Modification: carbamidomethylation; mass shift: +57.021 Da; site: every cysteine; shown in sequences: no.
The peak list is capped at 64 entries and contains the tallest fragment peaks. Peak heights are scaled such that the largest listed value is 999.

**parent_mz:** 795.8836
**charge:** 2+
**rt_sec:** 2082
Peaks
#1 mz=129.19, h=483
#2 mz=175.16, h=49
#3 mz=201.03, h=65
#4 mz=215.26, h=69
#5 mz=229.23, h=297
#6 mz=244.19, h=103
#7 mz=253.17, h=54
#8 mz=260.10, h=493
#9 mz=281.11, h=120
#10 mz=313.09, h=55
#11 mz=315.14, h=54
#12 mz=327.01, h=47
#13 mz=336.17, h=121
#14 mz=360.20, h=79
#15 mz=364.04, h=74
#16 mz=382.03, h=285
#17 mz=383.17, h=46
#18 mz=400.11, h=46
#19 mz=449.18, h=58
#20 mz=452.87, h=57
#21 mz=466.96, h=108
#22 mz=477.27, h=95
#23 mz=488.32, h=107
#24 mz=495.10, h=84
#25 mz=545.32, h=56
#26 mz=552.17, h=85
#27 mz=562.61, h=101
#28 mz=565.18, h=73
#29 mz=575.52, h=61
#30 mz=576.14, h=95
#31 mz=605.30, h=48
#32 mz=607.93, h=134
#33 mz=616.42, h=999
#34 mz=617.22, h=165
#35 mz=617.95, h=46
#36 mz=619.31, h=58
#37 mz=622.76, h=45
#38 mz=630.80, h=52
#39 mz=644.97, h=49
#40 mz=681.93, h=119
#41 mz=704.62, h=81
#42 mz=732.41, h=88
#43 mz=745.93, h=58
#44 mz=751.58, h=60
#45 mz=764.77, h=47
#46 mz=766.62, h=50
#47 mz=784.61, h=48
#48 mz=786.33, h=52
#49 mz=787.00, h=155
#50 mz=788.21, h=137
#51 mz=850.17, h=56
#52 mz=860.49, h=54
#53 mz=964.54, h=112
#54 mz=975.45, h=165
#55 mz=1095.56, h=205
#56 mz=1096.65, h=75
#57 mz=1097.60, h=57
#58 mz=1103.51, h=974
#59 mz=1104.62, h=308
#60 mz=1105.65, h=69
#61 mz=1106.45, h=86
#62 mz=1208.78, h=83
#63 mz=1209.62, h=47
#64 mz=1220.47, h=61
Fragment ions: 175.16 -> y1 +R; 616.42 -> y5; 1103.51 -> y10; 552.17 -> y10++; 681.93 -> y12++ +MK; 229.23 -> b2 +VE; 360.20 -> b3 +M; 488.32 -> b4 +K; 732.41 -> b6 +PF; 860.49 -> b8 +AG; 975.45 -> b9 +D; 786.33 -> b7-NH3; 787.00 -> prec-H2O++; 617.22 -> y5 iso1; 1104.62 -> y10 iso1
Top candidate: VEMKPFAGDPQSER
Confidence: 99%
Mods: none | Molecular formula: C68H107N19O23S | Theoretical neutral mass: 1589.7508 Da | Precursor mass error: +1.2 ppm | Bonds covered: 7 of 13 | Order not fixed by the main ion series: V1-E2, P5-F6, A7-G8, P10-E13

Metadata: The biological source of the sample is Methylorubrum extorquens PA1. Conditions of this sample: strain: PA1; material: bacterial cells. The proteins underwent trypsin digestion. The measurements used Orbitrap Fusion as the mass spectrometer and HCD for fragmentation. Low-resolution MS/MS; allow 0.5 m/z on fragment masses.